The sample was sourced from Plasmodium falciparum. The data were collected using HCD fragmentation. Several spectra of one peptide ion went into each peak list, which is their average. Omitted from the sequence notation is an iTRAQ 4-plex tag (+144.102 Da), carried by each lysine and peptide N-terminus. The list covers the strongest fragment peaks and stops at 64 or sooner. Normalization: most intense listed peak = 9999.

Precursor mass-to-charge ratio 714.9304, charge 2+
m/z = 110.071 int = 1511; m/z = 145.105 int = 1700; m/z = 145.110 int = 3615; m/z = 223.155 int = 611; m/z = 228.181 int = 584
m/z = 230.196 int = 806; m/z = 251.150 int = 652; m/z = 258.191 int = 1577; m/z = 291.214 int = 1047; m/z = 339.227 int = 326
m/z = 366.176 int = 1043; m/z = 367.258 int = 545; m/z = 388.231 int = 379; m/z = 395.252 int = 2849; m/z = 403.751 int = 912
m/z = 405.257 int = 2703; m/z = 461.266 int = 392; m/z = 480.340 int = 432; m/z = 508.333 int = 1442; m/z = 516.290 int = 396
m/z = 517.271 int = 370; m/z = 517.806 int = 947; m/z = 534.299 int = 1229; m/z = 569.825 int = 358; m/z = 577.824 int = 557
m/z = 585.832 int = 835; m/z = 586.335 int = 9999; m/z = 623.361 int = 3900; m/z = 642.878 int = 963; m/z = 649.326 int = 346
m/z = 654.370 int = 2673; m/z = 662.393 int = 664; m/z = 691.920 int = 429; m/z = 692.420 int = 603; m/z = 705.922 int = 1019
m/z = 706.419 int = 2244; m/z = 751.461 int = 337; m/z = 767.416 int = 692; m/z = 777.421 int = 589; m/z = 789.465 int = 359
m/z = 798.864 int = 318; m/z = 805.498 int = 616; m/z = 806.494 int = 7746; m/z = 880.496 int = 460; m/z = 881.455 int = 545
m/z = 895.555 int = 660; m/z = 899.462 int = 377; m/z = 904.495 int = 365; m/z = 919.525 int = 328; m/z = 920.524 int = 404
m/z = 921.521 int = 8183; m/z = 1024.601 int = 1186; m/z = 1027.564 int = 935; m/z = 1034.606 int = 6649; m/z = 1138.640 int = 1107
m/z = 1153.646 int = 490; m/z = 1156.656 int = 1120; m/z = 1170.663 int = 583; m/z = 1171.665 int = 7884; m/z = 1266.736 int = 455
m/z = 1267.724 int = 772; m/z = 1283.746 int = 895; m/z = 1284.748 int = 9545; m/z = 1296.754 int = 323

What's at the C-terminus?
Residue: lysine (K).

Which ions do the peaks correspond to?
291.214 y1, 405.257 y2, 534.299 y3, 806.494 y4, 403.751 y4²⁺, 921.521 y5, 461.266 y5²⁺, 1034.606 y6, 517.806 y6²⁺, 1171.665 y7, 586.335 y7²⁺, 258.191 b1, 395.252 b2, 508.333 b3, 623.361 b4, 895.555 b5, 1024.601 b6, 1138.640 b7, 569.825 b7²⁺, 388.231 y2-NH3, 516.290 y3-H2O, 517.271 y3-NH3, 789.465 y4-NH3, 904.495 y5-NH3, 1153.646 y7-H2O, 577.824 y7-NH3²⁺, 230.196 a1, 367.258 a2, 480.340 a3, 705.922 prec-H2O²⁺, 706.419 prec-NH3²⁺, 223.155 int HI-CO, 251.150 int HI, 366.176 int HID, 110.071 imm(H), 145.110 intact tag

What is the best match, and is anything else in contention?
* IHIDKENK (prob. 0.99)

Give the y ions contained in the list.
y1, y2, y3, y4, y5, y6 and y7.